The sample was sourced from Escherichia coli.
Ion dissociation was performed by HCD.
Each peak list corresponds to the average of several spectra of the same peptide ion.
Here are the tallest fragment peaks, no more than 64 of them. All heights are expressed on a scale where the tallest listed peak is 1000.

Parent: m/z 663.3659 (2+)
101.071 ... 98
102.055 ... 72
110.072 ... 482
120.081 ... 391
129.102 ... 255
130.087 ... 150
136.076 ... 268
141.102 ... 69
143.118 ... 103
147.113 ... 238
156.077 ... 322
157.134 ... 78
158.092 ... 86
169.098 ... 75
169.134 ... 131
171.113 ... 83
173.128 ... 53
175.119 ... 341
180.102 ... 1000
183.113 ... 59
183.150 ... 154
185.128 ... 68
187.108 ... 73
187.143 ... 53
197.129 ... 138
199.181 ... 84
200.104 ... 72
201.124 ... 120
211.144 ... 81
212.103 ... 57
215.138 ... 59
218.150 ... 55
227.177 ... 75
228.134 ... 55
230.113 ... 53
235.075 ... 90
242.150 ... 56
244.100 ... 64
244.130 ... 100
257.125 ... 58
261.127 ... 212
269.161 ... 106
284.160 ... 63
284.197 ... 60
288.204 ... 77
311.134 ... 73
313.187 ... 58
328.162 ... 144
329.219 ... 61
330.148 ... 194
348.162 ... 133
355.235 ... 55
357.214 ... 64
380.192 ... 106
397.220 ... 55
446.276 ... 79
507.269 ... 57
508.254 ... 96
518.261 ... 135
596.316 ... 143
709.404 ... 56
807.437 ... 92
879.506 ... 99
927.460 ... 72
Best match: LM(ox)SVGLIAQQLH, probability 99%
Mods: oxidation on M2 | Theoretical neutral mass: 1324.7173 Da | Matched intensity: 35% | Bond coverage: 8 of 11 | Source protein: tRNA-specific 2-thiouridylase MnmA (mnmA, P25745) | Residues whose order the peaks leave open: L1-M2, G5-L6, A8-Q9
Interpreted peaks:
ion	m/z
imm Q	101.071
imm H	110.072
y1	156.077
b2-CH4SO	197.129
int(SVG)	244.130
b2	261.127
y2	269.161
b3-CH4SO	284.160
int(GLI)	284.197
int(IAQ)	313.187
int(AQQ)	328.162
b3-H2O	330.148
b3	348.162
int(GLIA)	355.235
int(SVGL)	357.214
y3-NH3	380.192
y3	397.220
y4-H2O	507.269
y4-NH3	508.254
y5	596.316
y6	709.404
y8	879.506